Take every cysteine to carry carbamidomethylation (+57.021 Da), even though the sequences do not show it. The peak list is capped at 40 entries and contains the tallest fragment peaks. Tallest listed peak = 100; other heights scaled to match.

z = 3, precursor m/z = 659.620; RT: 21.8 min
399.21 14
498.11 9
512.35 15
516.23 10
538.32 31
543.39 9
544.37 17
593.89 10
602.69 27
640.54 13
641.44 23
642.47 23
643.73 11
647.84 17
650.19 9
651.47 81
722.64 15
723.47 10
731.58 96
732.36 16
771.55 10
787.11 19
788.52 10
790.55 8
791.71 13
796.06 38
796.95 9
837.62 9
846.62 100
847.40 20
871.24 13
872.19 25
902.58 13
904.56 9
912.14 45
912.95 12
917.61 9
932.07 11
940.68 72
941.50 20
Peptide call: PGMTECPSCGEMKLSHR 0.99
Formula: C78H129N25O27S4
Cleavages seen: 10 of 16
Organism: Bacillus subtilis
Termini: one end was not made by the enzyme
Residues the ladder does not order: P7-E11, S15-R17
Annotation: 399.21 -> y3, 512.35 -> y4, 516.23 -> b5, 640.54 -> y5, 651.47 -> y11^2+, 731.58 -> y12^2+, 771.55 -> y6, 796.06 -> y13^2+, 846.62 -> y14^2+, 912.14 -> y15^2+, 940.68 -> y16^2+

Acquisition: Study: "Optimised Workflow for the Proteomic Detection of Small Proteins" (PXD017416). Biological source: Bacillus subtilis subsp. subtilis str. 168. The digesting enzyme was trypsin. Ions fragmented via CID. Fragments were measured at unit resolution, so match them within 0.5 m/z.